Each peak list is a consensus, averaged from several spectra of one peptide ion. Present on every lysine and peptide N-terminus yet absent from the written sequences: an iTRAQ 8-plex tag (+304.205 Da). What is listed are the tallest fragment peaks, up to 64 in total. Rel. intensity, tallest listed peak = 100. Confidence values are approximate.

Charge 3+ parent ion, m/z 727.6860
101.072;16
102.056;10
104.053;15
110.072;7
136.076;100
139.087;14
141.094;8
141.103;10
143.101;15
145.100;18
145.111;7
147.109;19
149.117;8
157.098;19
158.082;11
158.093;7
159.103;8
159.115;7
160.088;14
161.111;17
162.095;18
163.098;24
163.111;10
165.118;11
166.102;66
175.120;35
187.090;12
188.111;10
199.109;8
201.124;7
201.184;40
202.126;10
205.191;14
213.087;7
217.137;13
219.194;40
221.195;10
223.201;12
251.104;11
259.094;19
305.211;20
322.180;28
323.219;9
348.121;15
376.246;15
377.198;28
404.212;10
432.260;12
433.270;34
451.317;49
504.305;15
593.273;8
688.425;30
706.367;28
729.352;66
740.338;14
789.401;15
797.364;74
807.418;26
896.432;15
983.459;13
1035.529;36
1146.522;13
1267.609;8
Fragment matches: 175.120 [y1 +R]; 377.198 [y3 +MA]; 593.273 [y5 +TD]; 740.338 [y6 +F]; 797.364 [y7 +G]; 896.432 [y8 +V]; 983.459 [y9 +S]; 1146.522 [y10 +Y]; 433.270 [b1 +Q]; 504.305 [b2 +A]; 706.367 [b4 +SD]; 807.418 [b5 +T]; 1035.529 [b7 +ID]; 158.093 [y1-NH3]; 729.352 [y13-H2O^2]; 789.401 [b5-H2O]; 1267.609 [b9-H2O]; 157.098 [VG internal]; 251.104 [YS internal]; 348.121 [TDM internal]; 101.072 [immonium Q]; 104.053 [immonium M]; 136.076 [immonium Y]; 305.211 [cleaved tag]
Peptide call: QASDTIDYSVGFTDMAR 0.99
Elemental formula: C86[13C]7H145N24[15N]O33S; Species: Escherichia coli; Stretches of unproven order: S3-D4, I6-D7, T13-D14, M15-A16

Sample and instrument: Sample: Escherichia coli. Spectra were acquired by HCD fragmentation.